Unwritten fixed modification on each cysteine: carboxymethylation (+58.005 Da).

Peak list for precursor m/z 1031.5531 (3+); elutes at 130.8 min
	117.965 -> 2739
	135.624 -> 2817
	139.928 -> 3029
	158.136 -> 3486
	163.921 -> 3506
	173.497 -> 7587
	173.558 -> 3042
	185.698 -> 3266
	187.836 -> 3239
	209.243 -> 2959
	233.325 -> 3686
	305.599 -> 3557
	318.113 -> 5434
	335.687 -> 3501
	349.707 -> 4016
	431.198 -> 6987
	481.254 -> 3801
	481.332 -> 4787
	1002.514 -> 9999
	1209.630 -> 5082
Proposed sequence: [+42.0106]-M[+15.9949]QIFVKTLTGKTITLEVEPSDTIENVK, low, 60%
Precursor neutral mass: 3091.637 Da
Peak labels: 1002.514 (y9); 431.198 (b3); 318.113 (b2)

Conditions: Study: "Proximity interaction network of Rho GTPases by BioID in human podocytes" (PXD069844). In terms of species, the sample is from Homo sapiens. Protease for the digest: trypsin. Data acquired on Orbitrap Fusion.